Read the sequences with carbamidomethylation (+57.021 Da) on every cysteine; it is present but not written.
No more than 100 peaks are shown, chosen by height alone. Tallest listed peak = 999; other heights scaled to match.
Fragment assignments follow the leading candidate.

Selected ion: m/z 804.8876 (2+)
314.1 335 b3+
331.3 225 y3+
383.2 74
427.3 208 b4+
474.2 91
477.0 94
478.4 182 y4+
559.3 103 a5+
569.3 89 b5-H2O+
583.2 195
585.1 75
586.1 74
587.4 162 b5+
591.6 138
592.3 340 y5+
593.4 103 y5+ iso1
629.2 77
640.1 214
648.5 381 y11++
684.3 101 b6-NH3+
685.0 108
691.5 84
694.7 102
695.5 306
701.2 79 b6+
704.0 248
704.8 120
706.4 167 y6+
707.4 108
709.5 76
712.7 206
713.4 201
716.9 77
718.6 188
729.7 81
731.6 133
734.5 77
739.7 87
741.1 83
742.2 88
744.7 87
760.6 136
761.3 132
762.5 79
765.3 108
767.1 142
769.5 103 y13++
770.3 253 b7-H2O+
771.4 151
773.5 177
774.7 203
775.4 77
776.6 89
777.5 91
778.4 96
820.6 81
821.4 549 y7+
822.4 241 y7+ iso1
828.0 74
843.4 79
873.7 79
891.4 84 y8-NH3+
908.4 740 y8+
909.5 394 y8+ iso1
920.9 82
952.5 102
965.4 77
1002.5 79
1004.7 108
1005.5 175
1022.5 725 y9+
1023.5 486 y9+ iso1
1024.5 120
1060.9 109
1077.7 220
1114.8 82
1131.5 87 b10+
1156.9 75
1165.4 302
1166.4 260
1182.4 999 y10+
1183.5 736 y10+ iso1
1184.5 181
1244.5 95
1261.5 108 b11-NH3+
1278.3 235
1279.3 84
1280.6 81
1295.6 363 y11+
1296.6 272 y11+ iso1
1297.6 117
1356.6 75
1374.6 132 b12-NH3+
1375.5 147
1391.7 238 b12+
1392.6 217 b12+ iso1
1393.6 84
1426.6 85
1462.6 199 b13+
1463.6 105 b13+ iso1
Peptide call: AIEICNSDNNFIAK
Certainty: 0.99
Lower-ranked matches: none close
Monoisotopic mass: 1607.7614 Da
Bond coverage: 12 of 13
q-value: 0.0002
Source protein: Carboxypeptidase (TCDM_09013, V5B6G6)
Protein positions: 263-276
Organism: Trypanosoma cruzi
Neutral mass: 1607.761 Da
Order not shown by the fragments: I2-E3

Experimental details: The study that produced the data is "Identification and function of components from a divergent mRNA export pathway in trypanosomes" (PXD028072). Origin (species): Trypanosoma cruzi Dm28c. Conditions of this sample: strain: Dm28c; genotype: wild type. Protein cleavage by trypsin. MS instrument: LTQ Orbitrap XL ETD. MS2 resolution: low (0.5 m/z tolerance).